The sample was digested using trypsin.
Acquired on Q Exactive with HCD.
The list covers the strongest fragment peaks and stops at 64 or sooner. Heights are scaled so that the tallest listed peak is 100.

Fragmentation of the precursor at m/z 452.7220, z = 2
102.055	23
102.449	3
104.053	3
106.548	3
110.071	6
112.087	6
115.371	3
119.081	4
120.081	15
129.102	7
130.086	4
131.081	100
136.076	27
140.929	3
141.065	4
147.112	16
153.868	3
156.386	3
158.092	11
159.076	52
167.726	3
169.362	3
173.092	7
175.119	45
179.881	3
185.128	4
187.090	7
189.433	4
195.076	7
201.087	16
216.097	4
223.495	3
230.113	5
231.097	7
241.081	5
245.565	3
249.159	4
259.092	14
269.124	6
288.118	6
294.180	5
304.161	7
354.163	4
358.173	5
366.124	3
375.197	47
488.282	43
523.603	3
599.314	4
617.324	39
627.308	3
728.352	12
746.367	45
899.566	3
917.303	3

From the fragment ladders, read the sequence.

The precursor at m/z 452.7220, charge 2+, has a neutral mass of 903.429 Da.

y series read C-terminus first; origin at water plus a proton (19.018):
y1 175.119: +156.101 = R
y2 304.161: +129.042 = E
y3 375.197: +71.036 = A
y4 488.282: +113.085 = L/I
y5 617.324: +129.042 = E
y6 746.367: +129.043 = E
From the last y ion up to MH+: 158.07 = maybe A + S, or G + T; order not shown

Take a proton (1.007) as the start and read the b series from the N-terminus:
b2 159.076: +158.069 = maybe A + S, or G + T; order not shown
b3 288.118: +129.042 = E

Putting the steps together: [158.069 Da]EELAER. This is not a full sequence. L = Leu or Ile.

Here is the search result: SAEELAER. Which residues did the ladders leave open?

- SA: calculated 158.069, observed 158.069
Calculated mass 903.430 Da; observed 903.429 Da.

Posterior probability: 99%
Annotation: 131.081 [a2] | 159.076 [b2] | 375.197 [y3] | 175.119 [y1] | 746.367 [y6] | 488.282 [y4] | 617.324 [y5] | 102.055 [imm E] | 201.087 [AE internal] | 259.092 [EE internal] | 728.352 [y6-H2O] | 158.092 [y1-NH3] | 231.097 [EE-CO internal] | 304.161 [y2] | 173.092 [AE-CO internal] | 288.118 [b3] | 112.087 [imm R-NH3] | 241.081 [EE-H2O internal] | 358.173 [y3-NH3] | 141.065 [b2-H2O] | 599.314 [y5-H2O] | 185.128 [LA internal]